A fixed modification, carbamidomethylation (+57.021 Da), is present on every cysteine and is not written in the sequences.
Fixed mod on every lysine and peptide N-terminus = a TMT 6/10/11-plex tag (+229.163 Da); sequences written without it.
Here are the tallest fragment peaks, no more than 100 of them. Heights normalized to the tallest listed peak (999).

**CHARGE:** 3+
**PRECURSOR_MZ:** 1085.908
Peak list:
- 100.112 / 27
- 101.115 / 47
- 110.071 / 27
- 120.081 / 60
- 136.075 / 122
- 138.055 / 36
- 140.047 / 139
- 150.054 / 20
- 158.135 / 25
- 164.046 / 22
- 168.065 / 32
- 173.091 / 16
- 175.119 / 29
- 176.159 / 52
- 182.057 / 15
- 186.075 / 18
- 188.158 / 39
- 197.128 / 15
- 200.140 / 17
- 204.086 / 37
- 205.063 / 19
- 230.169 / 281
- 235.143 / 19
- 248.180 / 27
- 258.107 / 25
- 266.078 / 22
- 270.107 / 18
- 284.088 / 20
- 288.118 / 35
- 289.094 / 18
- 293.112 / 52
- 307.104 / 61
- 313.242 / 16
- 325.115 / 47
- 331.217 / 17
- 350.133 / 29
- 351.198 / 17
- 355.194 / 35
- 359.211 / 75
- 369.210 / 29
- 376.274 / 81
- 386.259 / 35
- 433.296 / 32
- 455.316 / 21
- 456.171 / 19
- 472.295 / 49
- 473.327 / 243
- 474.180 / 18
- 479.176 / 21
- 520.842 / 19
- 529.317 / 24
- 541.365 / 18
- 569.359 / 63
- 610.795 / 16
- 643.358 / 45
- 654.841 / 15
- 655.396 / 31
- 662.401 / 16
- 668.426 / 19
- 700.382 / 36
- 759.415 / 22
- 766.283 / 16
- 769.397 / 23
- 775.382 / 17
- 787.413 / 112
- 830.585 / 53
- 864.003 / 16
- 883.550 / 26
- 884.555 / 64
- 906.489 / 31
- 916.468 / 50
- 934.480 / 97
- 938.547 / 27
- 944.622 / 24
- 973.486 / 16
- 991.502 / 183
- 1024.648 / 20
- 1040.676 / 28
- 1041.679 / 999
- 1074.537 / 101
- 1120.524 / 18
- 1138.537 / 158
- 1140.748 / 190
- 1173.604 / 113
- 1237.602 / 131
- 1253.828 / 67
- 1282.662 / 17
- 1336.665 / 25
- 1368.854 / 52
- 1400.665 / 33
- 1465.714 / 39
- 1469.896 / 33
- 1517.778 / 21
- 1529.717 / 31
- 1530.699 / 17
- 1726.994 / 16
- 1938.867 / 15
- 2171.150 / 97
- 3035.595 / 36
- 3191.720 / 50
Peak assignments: y1 +K 376.274, y2 +P 473.327, y3 +K 830.585, y4 +N 944.622, y5 +P 1041.679, y6 +V 1140.748, y7 +I 1253.828, y8 +D 1368.854, y9 +T 1469.896, y12 +GEA 1726.994, y12^2+ 864.003, b1 +E 359.211, b2 +L 472.295, b3 +G 529.317, b4 +N 643.358, b5 +G 700.382, b6 +S 787.413, b7 +F 934.480, b8 +G 991.502, b9 +M[Oxidation] 1138.537, b10 +V 1237.602, b11 +Y 1400.665, b12 +E 1529.717, y2-H2O 455.316, y5-NH3 1024.648, b6-H2O 769.397, b7-H2O 916.468, b8-H2O 973.486, b9-CH4SO 1074.537, b9-H2O 1120.524, b10-CH4SO 1173.604, b11-CH4SO 1336.665, b12-CH4SO 1465.714, a1 331.217, a6 759.415, a7 906.489, internal AT 173.091, internal VP 197.128, internal GM[Oxidation] 205.063, internal GEA 258.107, internal ATD-H2O 270.107, internal ATD 288.118, internal YE 293.112, internal YEG 350.133, internal YEGE 479.176, internal PNK 569.359, internal VPNK 668.426, Imm-F 120.081, Imm-Y 136.075, tag ion 230.169
Best hit: ELGNGSFGM[Oxidation]VYEGEATDIVPNKPK
Certainty: 0.99
Formula: C136[13C]12H234N31[15N]3O45S | Calculated monoisotopic mass: 3254.7102 Da | Bond coverage: 21 of 23 | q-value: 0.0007 | Residues the ladder does not order: G13-A15

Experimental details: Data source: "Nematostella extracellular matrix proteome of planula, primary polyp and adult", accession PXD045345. The sample comes from Nematostella vectensis. Sample details: material: decellularized mesoglea (extracellular matrix). Proteolytic enzyme: trypsin. Mass spectrometer used: Q Exactive.